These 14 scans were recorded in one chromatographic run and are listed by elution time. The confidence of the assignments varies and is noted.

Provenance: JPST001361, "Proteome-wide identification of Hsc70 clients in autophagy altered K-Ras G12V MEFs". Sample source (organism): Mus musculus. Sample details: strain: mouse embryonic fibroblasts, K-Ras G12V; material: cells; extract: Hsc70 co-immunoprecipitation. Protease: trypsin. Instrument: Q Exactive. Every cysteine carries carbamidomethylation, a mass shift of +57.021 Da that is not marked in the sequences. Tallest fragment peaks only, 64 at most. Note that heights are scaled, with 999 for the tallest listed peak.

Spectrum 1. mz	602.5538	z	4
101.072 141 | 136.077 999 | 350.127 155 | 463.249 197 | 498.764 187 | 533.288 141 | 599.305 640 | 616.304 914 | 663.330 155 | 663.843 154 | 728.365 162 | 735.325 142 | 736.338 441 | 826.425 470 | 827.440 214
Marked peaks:
imm Q 101.07
b8++ 463.25
b9++ 498.76
b11++ 599.31
y6 616.30
b12++ 663.33
y8 826.43
Peptide candidates: {"RGREPLSEASNQQQPLPGGEEK": "90%"}

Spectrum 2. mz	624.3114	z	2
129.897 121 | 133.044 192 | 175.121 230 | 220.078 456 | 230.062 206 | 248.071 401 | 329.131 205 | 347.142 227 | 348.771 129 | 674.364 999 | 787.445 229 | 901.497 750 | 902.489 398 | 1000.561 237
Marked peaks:
a1 133.04
y1 175.12
a2 220.08
b2-H2O 230.06
b2 248.07
b3-H2O 329.13
b3 347.14
y6 674.36
y7 787.45
y8 901.50
y9 1000.56
Peptide candidates: {"CSVNISNQAVR": "99%"}

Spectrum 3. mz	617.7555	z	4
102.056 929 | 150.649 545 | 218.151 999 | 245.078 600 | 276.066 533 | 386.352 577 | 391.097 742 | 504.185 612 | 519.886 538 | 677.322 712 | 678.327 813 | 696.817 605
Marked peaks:
imm E 102.06
y2 218.15
internal ED 245.08
b2 276.07
b3 391.10
b4 504.19
y12++ 696.82
Peptide candidates: {"DCDLQEDEACYNCGRGGHIAK": "90%"}

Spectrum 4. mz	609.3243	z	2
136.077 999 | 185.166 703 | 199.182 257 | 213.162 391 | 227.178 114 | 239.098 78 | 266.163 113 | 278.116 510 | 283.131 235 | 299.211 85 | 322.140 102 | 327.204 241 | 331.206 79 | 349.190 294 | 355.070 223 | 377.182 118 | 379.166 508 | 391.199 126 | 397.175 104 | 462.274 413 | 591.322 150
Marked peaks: none made
Peptide candidates: unknown

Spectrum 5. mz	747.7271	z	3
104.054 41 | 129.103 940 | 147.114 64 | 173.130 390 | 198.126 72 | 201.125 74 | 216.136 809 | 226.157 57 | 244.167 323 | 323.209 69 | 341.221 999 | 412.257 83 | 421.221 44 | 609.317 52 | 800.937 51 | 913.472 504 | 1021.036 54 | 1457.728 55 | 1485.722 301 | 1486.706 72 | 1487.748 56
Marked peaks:
imm M 104.05
y1-H2O 129.10
y1 147.11
a2 173.13
internal SK-H2O 198.13
b2 201.13
internal SK 216.14
y2-H2O 226.16
y2 244.17
y3-H2O 323.21
y3 341.22
y4 412.26
y17++ 913.47
y19++ 1021.04
Peptide candidates: {"SISKPEGTPRGPQVYTMAPPK": "90%"}

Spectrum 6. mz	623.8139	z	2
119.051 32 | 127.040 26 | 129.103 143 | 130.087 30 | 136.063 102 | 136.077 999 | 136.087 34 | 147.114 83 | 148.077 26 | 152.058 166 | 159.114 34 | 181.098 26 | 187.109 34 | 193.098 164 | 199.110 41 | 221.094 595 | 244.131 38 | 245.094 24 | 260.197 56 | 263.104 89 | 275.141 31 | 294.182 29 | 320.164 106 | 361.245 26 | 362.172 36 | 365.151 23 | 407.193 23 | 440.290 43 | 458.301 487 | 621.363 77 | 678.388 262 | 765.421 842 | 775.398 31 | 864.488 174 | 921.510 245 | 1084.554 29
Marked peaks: none made
Peptide candidates: no peptide assigned

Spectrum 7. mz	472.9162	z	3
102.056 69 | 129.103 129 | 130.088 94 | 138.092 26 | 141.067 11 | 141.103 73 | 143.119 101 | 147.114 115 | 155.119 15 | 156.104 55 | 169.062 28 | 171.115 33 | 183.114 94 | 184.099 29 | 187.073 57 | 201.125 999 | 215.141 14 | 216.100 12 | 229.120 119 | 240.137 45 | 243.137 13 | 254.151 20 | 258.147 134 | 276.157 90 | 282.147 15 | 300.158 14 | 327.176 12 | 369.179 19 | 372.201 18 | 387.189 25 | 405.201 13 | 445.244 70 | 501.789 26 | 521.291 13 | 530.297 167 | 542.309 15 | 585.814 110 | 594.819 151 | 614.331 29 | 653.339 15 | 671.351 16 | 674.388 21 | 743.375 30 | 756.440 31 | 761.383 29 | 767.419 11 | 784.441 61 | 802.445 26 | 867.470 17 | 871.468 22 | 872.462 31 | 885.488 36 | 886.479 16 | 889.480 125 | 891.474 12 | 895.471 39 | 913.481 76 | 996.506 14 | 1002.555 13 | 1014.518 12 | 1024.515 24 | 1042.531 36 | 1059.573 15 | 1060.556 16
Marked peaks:
imm E 102.06
y1-H2O 129.10
y1-NH3 130.09
internal GL-CO 143.12
y1 147.11
internal EG-H2O 169.06
internal GL 171.12
internal EG 187.07
a2 201.13
internal LE-CO 215.14
internal SQ 216.10
b2 229.12
internal LE 243.14
y2-H2O 258.15
y2 276.16
internal LEG-H2O 282.15
internal LEG 300.16
internal SQR 372.20
y3-H2O 387.19
y3 405.20
y7++ 445.24
y8++ 501.79
y9-H2O++ 521.29
y9++ 530.30
y10-H2O++ 585.81
y10++ 594.82
y5 674.39
y6-H2O 784.44
y6 802.45
y7-H2O 871.47
y7-NH3 872.46
y7 889.48
Peptide candidates: {"DLEGLSQRLEEK": "99%"}

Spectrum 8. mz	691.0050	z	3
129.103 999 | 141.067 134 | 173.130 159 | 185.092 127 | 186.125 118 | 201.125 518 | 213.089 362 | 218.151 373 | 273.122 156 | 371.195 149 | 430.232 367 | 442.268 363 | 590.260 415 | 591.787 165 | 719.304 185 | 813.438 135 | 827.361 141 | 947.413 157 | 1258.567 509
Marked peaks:
y1-H2O 129.10
b2-H2O 141.07
internal PD-CO 185.09
y2-NH3 201.13
internal PD 213.09
y2 218.15
b3 273.12
y4 430.23
internal VDVK 442.27
y5 590.26
y6 719.30
b8 813.44
y8 947.41
y11 1258.57
Peptide candidates: {"GTNVDVKVPDVDLECPDAK": "90%"}

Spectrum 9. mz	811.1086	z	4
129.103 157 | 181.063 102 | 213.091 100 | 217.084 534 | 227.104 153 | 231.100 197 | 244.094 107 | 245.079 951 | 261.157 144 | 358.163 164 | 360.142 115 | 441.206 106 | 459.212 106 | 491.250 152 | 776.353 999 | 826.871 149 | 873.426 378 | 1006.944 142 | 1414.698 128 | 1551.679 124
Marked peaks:
y1-H2O 129.10
a2 217.08
internal PE 227.10
internal TE 231.10
internal DQ 244.09
b2 245.08
y2 261.16
b3 358.16
internal TEE 360.14
b4-H2O 441.21
b4 459.21
y4 491.25
y14++ 776.35
y15++ 826.87
y8 873.43
y14 1551.68
Peptide candidates: {"DELTDLDQSNVTEETPEGEEHPVADTENK": "90%"}

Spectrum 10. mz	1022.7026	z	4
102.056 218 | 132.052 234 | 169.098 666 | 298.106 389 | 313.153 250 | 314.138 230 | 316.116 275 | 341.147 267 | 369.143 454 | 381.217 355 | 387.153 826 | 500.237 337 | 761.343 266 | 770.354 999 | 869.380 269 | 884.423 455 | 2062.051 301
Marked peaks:
a1 102.06
internal PA 169.10
b3-H2O 298.11
internal PAGS 313.15
internal SPE 314.14
b3 316.12
b4-H2O 369.14
y3 381.22
b4 387.15
b5 500.24
y14-H2O++ 761.34
y14++ 770.35
y17-NH3++ 869.38
y7 884.42
Peptide candidates: {"EADALPASTQEQDQAHGSSSPEPAGSPSEGEGVSTWESFK": "60%", "something else": "40%"}

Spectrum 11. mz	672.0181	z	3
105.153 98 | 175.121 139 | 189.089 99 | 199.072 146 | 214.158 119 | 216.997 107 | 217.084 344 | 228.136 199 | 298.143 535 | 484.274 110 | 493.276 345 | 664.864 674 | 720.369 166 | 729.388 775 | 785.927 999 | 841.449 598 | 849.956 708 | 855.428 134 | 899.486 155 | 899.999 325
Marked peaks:
y1 175.12
a2 189.09
b2-H2O 199.07
b2 217.08
internal VQ 228.14
b3-H2O 298.14
y8++ 493.28
y11++ 664.86
y12++ 729.39
y13++ 785.93
y14-NH3++ 841.45
y14++ 849.96
y7-NH3 855.43
y15++ 899.49
Peptide candidates: {"DTVQLETLELPQGCVRR": "90%"}

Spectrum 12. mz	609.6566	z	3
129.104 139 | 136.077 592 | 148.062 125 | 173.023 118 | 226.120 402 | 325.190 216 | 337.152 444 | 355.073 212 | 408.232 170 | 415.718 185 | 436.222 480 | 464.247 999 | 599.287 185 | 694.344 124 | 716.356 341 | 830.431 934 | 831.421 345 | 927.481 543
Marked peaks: none made
Peptide candidates: unassigned

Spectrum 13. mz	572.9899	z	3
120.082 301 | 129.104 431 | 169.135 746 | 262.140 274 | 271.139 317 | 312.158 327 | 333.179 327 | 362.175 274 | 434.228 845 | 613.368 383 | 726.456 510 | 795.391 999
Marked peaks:
imm F 120.08
y1-H2O 129.10
y2 262.14
b3 271.14
internal PVD 312.16
y3 333.18
internal VDF 362.18
y4 434.23
b6 613.37
b7 726.46
y7 795.39
Peptide candidates: {"NGVKITLPVDFVTADK": "90%"}

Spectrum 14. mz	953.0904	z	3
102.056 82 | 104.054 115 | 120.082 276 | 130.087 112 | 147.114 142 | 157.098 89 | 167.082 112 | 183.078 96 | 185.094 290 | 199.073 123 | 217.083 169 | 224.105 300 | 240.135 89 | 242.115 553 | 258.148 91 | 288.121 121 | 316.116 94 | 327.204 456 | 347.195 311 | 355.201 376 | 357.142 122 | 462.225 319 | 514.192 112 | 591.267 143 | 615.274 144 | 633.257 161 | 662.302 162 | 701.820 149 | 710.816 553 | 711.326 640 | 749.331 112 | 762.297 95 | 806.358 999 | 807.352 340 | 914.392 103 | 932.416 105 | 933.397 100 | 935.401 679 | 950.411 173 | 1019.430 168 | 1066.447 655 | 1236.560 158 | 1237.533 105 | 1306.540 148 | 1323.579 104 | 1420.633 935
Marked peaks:
a1 102.06
imm M 104.05
imm F 120.08
y1-NH3 130.09
y1 147.11
internal PS-CO 157.10
internal PS-H2O 167.08
internal PS 185.09
internal SE-H2O 199.07
internal SE 217.08
internal PSG-H2O 224.11
internal PSG 242.12
y2-H2O 258.15
a3 288.12
b3 316.12
y3 347.20
internal LPSG 355.20
y4 462.23
y5 591.27
b6-H2O 633.26
y6 662.30
y14-H2O++ 701.82
y14++ 710.82
y7 749.33
b7-H2O 762.30
y8 806.36
b9-H2O 932.42
y9 935.40
b9 950.41
b10-H2O 1019.43
y10 1066.45
y12 1236.56
b12 1237.53
b13-H2O 1306.54
y13 1323.58
y14 1420.63
Peptide candidates: {"EEGSFTEGLSEASLPSGLMEGSAEDAEK": "99%"}